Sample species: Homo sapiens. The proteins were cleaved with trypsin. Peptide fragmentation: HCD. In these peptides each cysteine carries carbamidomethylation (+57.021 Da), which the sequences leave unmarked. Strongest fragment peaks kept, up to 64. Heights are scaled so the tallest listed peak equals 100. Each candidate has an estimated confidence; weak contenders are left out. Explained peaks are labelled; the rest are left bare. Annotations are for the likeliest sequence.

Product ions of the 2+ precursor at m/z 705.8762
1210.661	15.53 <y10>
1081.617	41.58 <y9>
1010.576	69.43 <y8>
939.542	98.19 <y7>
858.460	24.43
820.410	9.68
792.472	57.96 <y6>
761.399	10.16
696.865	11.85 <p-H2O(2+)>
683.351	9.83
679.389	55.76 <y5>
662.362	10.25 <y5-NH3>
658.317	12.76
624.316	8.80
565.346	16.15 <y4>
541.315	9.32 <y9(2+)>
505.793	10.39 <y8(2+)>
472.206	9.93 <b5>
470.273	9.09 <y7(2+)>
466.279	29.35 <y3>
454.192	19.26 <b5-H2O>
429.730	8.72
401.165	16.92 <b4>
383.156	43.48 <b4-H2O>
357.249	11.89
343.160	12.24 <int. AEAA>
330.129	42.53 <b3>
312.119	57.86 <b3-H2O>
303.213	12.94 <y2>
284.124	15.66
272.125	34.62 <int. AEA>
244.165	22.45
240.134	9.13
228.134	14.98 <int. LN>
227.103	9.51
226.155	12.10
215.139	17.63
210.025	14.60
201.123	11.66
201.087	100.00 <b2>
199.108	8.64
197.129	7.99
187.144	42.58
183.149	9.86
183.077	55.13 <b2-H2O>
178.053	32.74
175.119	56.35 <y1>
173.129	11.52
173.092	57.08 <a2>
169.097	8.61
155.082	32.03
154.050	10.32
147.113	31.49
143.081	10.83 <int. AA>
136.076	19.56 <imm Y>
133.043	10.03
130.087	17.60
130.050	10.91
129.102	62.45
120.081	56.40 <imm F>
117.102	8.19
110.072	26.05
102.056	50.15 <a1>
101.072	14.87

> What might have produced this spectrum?
EAEAAFLNVYKR [near certain, 99%]